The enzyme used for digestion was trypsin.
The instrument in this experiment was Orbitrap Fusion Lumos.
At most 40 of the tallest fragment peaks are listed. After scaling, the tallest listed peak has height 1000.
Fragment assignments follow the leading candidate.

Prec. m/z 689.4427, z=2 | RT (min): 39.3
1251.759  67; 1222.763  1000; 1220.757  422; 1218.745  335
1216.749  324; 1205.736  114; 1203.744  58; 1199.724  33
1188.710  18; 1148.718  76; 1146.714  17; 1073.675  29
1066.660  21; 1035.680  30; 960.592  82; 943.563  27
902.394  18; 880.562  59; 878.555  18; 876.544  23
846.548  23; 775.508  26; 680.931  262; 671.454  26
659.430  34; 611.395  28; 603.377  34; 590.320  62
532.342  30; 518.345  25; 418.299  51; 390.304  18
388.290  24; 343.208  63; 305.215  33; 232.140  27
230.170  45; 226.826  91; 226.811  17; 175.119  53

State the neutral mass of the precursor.
The value is 1376.871 Da, the product of (m/z − 1.00728) and 2.

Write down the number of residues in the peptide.
Number of residues: 7.

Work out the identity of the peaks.
175.119: y1; 343.208: y3; 775.508: y4; 846.548: y5; 960.592: y6; 418.299: b1; 532.342: b2; 603.377: b3; 1035.680: b4; 518.345: b4 2+; 943.563: y6-NH3; 390.304: a1; 680.931: p-NH3 2+; 305.215: cleaved tag

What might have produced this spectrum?
(+304.21)-LNAK(+304.21)PAR (prob. 99%)

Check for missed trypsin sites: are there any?
None were missed.

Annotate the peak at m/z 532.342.
m/z 532.342 = b2; the first 2 residues (LN), charge 1+.

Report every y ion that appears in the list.
y1, y3, y4, y5 and y6.